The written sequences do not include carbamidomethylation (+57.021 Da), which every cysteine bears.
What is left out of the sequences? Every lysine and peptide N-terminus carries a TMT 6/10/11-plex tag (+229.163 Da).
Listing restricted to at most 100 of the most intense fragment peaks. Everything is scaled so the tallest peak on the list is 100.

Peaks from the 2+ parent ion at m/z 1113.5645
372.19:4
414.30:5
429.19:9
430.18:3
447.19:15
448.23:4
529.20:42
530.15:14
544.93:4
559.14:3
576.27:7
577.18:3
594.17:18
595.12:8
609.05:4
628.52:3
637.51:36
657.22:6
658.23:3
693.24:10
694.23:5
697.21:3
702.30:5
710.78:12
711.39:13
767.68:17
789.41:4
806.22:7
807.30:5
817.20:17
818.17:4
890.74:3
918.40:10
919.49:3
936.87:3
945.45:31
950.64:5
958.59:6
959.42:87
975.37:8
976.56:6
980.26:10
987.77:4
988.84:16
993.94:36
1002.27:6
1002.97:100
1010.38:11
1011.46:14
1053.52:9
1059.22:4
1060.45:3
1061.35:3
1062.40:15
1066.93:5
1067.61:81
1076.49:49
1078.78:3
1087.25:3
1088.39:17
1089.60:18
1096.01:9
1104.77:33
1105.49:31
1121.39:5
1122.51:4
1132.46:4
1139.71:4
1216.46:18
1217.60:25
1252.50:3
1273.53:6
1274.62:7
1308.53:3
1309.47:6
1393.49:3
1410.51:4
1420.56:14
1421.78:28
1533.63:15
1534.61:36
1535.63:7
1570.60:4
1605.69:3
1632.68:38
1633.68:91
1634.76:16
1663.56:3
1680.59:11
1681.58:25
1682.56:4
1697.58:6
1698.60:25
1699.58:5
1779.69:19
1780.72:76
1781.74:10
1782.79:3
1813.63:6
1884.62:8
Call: LADQCTGLQGFLVFHSFG
Estimated probability: 99%
Share of listed intensity explained: 27% | Bond coverage: 12 of 17 | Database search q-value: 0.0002 | Termini: one end was not made by the enzyme
Explained peaks:
  447.19 y4
  448.23 y4 13C
  529.20 b3
  530.15 b3 13C
  594.17 y5
  595.12 y5 13C
  657.22 b4
  658.23 b4 13C
  693.24 y6
  694.23 y6 13C
  806.22 y7
  817.20 b5
  818.17 b5 13C
  918.40 b6
  919.49 b6 13C
  975.37 b7
  1010.38 y9
  1088.39 b8
  1104.77 p-H2O²⁺
  1105.49 p-NH3²⁺
  1121.39 y10-NH3
  1122.51 y10-NH3 13C
  1216.46 b9
  1273.53 b10
  1308.53 y12
  1420.56 b11
  1533.63 b12
  1632.68 b13
  1680.59 y15-NH3
  1697.58 y15
  1779.69 b14

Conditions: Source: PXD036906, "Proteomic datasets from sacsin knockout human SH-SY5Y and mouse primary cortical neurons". The specimen is from Mus musculus. Proteins were digested with trypsin. For these spectra the fragmentation method was CID. MS2 resolution: low (0.5 m/z tolerance).